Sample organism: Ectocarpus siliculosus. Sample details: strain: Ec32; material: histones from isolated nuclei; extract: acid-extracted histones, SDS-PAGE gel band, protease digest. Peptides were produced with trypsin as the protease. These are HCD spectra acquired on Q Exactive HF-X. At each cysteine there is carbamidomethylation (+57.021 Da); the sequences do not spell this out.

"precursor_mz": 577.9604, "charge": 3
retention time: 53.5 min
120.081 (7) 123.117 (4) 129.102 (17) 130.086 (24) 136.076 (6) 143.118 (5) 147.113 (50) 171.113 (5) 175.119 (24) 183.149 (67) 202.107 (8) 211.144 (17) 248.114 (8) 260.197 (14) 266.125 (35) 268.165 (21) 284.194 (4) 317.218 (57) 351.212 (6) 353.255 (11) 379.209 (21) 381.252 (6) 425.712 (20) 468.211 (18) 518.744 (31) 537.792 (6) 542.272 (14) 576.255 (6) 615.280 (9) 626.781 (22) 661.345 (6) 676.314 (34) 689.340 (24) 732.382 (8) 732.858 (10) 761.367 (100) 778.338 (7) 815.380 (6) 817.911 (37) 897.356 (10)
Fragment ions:
imm. F: 120.08
int(LG-CO): 143.12
int(LG): 171.11
y1: 175.12
a2: 183.15
b2: 211.14
b3: 268.17
int(LGL): 284.19
a4: 353.26
b4: 381.25
y6++: 425.71
y8++: 518.74
y9++: 576.26
y10++: 626.78
y11++: 676.31
y12++: 732.86
y13++: 761.37
y14++: 817.91
Suggested sequence: PLGLVTDADQERFDR (confidence 99%)
Modified residues: none | Formula: C74H118N22O26 | Monoisotopic mass: 1730.8588 Da | Intensity explained: 54% | Bonds covered: 9 of 14 | Measured neutral mass: 1730.859 Da | Peptide ends: one end was not made by the enzyme | Order taken from the database: A8-D9, Q10-D14